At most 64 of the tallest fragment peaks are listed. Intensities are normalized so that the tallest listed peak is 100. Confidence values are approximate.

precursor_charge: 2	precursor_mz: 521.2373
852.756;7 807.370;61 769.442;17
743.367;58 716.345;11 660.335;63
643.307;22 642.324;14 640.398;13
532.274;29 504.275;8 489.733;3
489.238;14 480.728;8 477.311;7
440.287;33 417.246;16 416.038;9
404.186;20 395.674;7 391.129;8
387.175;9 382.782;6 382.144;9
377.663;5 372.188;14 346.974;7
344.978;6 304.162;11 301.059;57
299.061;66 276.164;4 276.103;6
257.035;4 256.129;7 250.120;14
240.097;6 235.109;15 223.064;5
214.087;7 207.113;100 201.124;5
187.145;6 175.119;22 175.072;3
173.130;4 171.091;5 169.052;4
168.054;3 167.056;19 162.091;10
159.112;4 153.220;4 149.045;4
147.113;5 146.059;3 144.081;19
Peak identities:
m/z 207.11: a2
m/z 660.34: y5
m/z 807.37: y6
m/z 743.37: y6-CH4SO
m/z 532.27: y4
m/z 175.12: y1
m/z 643.31: y5-NH3
m/z 404.19: y6^2
m/z 417.25: y3
m/z 235.11: b2
m/z 489.24: prec-CH4SO^2
m/z 372.19: y6-CH4SO^2
m/z 642.32: y5-H2O
m/z 304.16: y2
m/z 382.14: b3
m/z 391.13: internal M[Oxidation]QD
m/z 395.67: y6-NH3^2
m/z 276.10: internal M[Oxidation]Q
Sequence: SFM[Oxidation]QDLER (99%)
Mods: oxidation on M3; Monoisotopic mass: 1040.4597 Da; Bond coverage: 6 of 7; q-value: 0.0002; Measured neutral mass: 1040.460 Da; Residues whose order the peaks leave open: S1-F2

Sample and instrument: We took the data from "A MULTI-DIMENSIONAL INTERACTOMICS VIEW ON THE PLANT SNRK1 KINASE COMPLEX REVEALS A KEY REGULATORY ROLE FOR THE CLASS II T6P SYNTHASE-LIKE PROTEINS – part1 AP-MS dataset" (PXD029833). This sample is of Arabidopsis thaliana origin. Protease: trypsin.